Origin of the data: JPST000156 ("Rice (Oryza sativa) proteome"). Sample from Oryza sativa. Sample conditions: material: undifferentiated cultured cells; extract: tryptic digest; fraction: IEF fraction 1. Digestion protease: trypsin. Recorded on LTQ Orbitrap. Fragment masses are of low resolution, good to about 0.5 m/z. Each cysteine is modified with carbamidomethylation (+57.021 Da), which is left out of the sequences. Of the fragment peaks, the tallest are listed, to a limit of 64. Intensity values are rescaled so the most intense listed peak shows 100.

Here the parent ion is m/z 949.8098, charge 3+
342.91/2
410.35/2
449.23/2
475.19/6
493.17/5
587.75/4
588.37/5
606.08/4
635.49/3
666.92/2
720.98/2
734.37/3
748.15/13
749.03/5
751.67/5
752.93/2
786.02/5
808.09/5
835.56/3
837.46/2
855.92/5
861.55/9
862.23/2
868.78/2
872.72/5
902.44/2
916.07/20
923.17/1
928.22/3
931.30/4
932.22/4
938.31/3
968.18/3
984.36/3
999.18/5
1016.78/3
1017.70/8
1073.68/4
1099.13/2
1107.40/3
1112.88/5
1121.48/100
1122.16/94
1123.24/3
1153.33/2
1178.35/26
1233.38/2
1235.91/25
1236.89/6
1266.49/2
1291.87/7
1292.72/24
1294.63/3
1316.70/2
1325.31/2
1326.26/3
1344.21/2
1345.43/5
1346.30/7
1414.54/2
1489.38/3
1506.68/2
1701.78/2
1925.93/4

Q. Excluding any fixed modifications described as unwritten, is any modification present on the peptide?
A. The answer is no.

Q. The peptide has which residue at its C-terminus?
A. Lysine, K.

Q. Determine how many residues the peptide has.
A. Residues: 26.

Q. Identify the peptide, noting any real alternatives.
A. YTIDLPTNVSEIRPGQDITVTTDNGK, probability 99%

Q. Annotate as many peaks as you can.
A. y7 at 734.37, y13 at 1345.43, y15²⁺ at 808.09, y17²⁺ at 916.07, y21²⁺ at 1121.48, y21³⁺ at 748.15, y22²⁺ at 1178.35, y23²⁺ at 1235.91, y24³⁺ at 861.55, b4 at 493.17, b5 at 606.08, b9 at 1017.70, b11 at 1233.38, y9-NH3 at 931.30